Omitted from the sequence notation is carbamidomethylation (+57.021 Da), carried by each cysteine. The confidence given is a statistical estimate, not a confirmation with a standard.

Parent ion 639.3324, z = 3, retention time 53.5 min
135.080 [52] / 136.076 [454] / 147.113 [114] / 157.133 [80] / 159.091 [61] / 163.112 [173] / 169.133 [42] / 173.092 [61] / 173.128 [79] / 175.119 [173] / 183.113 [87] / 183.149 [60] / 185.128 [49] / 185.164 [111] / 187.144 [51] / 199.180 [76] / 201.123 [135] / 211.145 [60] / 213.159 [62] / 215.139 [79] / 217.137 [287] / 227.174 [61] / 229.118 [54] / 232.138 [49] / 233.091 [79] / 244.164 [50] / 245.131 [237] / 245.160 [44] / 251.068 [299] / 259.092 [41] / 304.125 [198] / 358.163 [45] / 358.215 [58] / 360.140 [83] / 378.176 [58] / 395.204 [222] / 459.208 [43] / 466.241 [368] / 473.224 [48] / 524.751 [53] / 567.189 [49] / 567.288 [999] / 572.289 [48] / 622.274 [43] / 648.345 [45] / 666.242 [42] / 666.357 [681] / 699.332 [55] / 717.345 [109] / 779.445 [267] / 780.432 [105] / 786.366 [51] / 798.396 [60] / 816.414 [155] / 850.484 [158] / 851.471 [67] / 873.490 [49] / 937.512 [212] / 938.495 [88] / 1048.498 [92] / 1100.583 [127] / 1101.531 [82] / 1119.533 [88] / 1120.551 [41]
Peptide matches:
- MLLTEEVYSALVTAYGR (confident, 99%)
Mods: none
Chemical formula: C86H138N20O27S
Mass error: -0.4 ppm
Cleavages seen: 13 of 16
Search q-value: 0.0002
Observed mass: 1914.975 Da
Order not shown by the fragments: M1-L2, T4-E6
Annotation: Y immonium at 136.076 | AL-CO internal at 157.133 | TA internal at 173.092 | VT-CO internal at 173.128 | y1 at 175.119 | VT-H2O internal at 183.113 | AL internal at 185.128 | LV-CO internal at 185.164 | LT-CO internal at 187.144 | LL-CO internal at 199.180 | VT internal at 201.123 | LV internal at 213.159 | LT internal at 215.139 | a2 at 217.137 | LL internal at 227.174 | EV internal at 229.118 | y2 at 232.138 | b2 at 245.131 | EE internal at 259.092 | EEV internal at 358.163 | b3 at 358.215 | TEE internal at 360.140 | y3-NH3 at 378.176 | y3 at 395.204 | TEEV internal at 459.208 | y4 at 466.241 | LTEE internal at 473.224 | y5 at 567.288 | y6-H2O at 648.345 | y6 at 666.357 | b6-H2O at 699.332 | b6 at 717.345 | y7 at 779.445 | b7-H2O at 798.396 | b7 at 816.414 | y8 at 850.484 | y9 at 937.512 | b9-H2O at 1048.498 | y10 at 1100.583 | b10-H2O at 1119.533

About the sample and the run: The sample is from Pocillopora acuta. Conditions of this sample: material: whole larvae (pool of 10); time: stage 4 settler. The peptides result from digestion with trypsin. The instrument in this experiment was Q Exactive HF; ions were fragmented by HCD.